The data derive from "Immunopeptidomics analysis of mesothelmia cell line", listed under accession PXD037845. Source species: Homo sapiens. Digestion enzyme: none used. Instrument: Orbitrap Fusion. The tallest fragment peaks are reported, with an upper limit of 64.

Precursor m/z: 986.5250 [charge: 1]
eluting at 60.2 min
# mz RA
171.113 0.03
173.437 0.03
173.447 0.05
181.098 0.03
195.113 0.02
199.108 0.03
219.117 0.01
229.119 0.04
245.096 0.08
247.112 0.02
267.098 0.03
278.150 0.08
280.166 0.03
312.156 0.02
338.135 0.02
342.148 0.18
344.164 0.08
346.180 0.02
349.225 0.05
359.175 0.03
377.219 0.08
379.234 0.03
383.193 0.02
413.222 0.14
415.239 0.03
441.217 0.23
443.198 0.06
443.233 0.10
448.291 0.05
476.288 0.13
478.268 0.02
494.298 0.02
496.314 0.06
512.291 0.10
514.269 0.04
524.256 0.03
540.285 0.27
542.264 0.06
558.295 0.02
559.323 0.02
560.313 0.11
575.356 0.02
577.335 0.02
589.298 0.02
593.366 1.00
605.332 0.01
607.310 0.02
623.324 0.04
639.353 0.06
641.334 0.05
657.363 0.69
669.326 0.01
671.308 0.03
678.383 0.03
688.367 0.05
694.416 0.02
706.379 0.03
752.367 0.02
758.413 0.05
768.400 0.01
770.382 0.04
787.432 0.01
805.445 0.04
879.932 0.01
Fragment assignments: y(5) (560.313) | y(6) +P (657.363) | y(7) +T (758.413) | b(2) +VE (229.119) | b(6) (671.308) | b(7) +V (770.382) | y(5)-64 (496.314) | y(6)-64 (593.366) | y(7)-64 (694.416) | b(6)-64 (607.310) | b(7)-64 (706.379) | b(7)-18 (752.367) | b(8)-64 (805.445) | int PPM(ox) (342.148) | int PM(ox)V (344.164) | int M(ox)VV (346.180) | int PPM(ox)V (441.217) | int TPPM(ox) (443.198) | int PM(ox)VV (443.233) | int PPM(ox)VV (540.285)
Suggested sequence: VETPPM(ox)VVV (prob. 0.99)
Mods: oxidation on M6
Monoisotopic mass: 985.5154 Da
Error: +2.3 ppm
Matched intensity: 65%
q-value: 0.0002
Source protein: Large ribosomal subunit protein uL3 (RPL3, P39023)
Location: 79-87
Observed mass: 985.518 Da
Order taken from the database: V1-E2, P5-M6